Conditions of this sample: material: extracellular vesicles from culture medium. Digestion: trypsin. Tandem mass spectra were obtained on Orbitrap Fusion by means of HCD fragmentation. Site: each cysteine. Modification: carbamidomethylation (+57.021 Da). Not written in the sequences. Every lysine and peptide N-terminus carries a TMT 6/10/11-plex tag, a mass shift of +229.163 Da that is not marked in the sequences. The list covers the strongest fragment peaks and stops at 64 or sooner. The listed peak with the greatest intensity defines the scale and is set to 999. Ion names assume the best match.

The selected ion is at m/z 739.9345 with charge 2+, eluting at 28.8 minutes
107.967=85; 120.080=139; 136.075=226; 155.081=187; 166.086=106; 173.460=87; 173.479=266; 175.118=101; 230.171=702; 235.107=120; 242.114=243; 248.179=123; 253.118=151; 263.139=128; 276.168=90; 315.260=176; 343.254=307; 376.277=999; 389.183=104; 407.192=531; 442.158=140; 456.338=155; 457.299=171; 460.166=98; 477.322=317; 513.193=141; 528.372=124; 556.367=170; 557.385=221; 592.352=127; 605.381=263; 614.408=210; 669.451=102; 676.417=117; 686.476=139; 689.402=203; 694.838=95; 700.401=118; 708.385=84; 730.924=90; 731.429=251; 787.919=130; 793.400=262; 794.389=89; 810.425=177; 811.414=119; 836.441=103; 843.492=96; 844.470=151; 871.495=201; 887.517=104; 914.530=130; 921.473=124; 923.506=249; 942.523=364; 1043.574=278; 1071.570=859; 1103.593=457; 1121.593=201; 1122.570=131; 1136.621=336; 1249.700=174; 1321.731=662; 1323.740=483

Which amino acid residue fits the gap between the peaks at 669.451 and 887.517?
Difference 218.066, in line with tryptophan (W) with dioxidation (residue mass 218.069).

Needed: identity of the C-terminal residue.
Residue: lysine (K).

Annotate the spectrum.
376.277: y(1)
230.171: intact tag
1103.593: b(7)
1136.621: y(7)
343.254: b(1)
793.400: y(4)-NH3
731.429: prec-NH3++
923.506: y(5)
810.425: y(4)
315.260: a(1)
457.299: b(2)
556.367: b(3)
592.352: y(3)
528.372: a(3)
887.517: b(5)
669.451: b(4)
730.924: prec-H2O++

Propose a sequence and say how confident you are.
LNVLW(+31.99)TDK, probability 0.90